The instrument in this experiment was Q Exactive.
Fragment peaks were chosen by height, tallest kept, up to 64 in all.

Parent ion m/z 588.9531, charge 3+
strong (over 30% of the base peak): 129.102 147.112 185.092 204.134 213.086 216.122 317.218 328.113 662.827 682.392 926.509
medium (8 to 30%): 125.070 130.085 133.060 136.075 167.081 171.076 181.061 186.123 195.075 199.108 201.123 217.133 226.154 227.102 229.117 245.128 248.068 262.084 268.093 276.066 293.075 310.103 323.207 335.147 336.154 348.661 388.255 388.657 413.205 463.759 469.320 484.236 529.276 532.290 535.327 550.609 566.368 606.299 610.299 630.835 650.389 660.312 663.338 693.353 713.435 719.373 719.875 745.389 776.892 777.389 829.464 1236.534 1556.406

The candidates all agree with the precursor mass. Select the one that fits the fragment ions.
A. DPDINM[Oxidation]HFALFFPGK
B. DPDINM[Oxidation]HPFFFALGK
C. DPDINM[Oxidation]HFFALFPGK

Final answer: B, DPDINM[Oxidation]HPFFFALGK. Match counts for b and y ions: 10 for A, 14 for B and 10 for C.

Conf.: high, 99%
Annotation: [(129.102, "y1-H2O"), (130.085, "y1-NH3"), (147.112, "y1"), (185.092, "a2"), (186.123, "y2-H2O"), (195.075, "b2-H2O"), (201.123, "int DI-CO"), (204.134, "y2"), (213.086, "b2"), (217.133, "int PF-CO"), (229.117, "int DI"), (245.128, "int PF"), (262.084, "int NM[Oxidation]"), (310.103, "b3-H2O"), (317.218, "y3"), (328.113, "b3"), (388.255, "y4"), (463.759, "y8(2+)"), (532.290, "y9(2+)"), (535.327, "y5"), (550.609, "y14(3+)"), (610.299, "int PFFFA"), (630.835, "y11-CH4SO(2+)"), (662.827, "y11(2+)"), (663.338, "y11(2+)+i"), (682.392, "y6"), (719.373, "y12(2+)"), (719.875, "y12(2+)+i"), (829.464, "y7"), (926.509, "y8")]